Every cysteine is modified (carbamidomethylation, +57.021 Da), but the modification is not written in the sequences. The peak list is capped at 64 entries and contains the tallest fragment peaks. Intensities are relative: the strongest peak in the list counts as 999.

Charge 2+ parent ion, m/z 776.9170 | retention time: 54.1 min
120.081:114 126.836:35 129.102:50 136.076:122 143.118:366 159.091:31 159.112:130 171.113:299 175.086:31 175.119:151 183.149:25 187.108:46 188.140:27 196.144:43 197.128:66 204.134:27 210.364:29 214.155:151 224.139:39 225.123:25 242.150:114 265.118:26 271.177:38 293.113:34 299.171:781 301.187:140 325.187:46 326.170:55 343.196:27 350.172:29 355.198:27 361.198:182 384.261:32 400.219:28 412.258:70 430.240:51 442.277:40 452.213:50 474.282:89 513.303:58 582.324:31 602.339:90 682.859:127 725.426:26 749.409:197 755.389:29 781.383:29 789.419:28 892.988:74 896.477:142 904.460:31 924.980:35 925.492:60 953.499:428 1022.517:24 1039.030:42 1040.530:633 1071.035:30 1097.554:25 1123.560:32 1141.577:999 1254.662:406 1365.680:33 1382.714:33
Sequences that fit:
1) GIQITSGFFQIWR: confident
Modified residues: none; Mass error: -0.2 ppm; Share of listed intensity explained: 78%; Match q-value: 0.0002; Precursor neutral mass: 1551.819 Da; Stretches of unproven order: G1-I2
Peaks accounted for:
immonium F 120.081
a2 143.118
immonium W 159.091
b2 171.113
y1 175.119
internal IQ-CO 214.155
internal IQ 242.150
a3 271.177
b3 299.171
internal QIT-H2O 325.187
internal QIT 343.196
y2 361.198
a4 384.261
b4 412.258
y3 474.282
b5 513.303
b6-H2O 582.324
y4 602.339
y11-H2O++ 682.859
y5 749.409
y6 896.477
y7 953.499
y8-H2O 1022.517
y8 1040.530
y9-H2O 1123.560
y9 1141.577
y10 1254.662
y11 1382.714

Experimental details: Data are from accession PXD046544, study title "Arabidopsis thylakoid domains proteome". Species of origin: Arabidopsis thaliana. Sample details: strain: Col-0; genotype: wild type; material: thylakoid stroma lamellae fraction. Protein digestion was performed with trypsin. The fragmentation method was HCD, and the measurements were made on Q Exactive.